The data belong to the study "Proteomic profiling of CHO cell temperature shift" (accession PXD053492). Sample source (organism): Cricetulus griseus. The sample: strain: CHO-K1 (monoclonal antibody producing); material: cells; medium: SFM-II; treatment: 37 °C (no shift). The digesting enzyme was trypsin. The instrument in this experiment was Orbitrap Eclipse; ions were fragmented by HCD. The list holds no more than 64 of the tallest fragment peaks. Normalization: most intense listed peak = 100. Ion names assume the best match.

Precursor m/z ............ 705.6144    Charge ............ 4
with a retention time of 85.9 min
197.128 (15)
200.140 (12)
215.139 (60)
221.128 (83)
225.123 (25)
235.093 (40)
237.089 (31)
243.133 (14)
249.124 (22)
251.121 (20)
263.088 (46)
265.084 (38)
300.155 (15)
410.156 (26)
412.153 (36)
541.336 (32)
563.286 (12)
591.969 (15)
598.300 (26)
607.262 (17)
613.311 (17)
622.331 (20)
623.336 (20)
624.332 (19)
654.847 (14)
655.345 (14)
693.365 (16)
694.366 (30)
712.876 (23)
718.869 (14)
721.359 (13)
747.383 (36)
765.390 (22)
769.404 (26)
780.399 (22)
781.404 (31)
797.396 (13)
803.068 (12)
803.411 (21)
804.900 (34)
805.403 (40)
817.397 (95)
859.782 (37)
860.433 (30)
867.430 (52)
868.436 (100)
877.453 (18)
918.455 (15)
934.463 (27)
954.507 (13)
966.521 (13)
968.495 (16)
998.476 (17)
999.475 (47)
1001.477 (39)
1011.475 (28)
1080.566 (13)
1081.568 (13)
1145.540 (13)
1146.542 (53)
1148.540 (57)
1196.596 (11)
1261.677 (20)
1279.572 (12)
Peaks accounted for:
ion	m/z
y6	607.262
y8	817.397
y10	1011.475
y12++	598.300
y13++	654.847
y15++	718.869
y16++	747.383
y17++	804.900
y19++	918.455
y24+++	803.068
y26+++	859.782
b2	243.133
b3	300.155
b2-H2O	225.123
b8-NH3	868.436
b9-H2O	966.521
b10-H2O	1080.566
b10-NH3	1081.568
b12-NH3++	655.345
a2	215.139
y17++ isotope	805.403
Match: ELGLNTEKVNIDGGAIALGHPLGASGC(+57.02)R
Certainty: 90%
Precursor error: -3.9 ppm
Share of listed intensity explained: 36%
Backbone bonds with an ion: 12 of 27
Species: Cricetulus griseus
Order not fixed by the main ion series: E1-L2, N5-V9, N10-I11, G14-A15, A17-L18, G19-H20, P21-L22, G23-R28
Probably co-isolated: MMFMSSATAFQR [z=2] - b2 263.088, b3 410.156, y5 622.331, y6 693.365, y7 780.399, y8 867.430, y9 998.476, y10 1145.540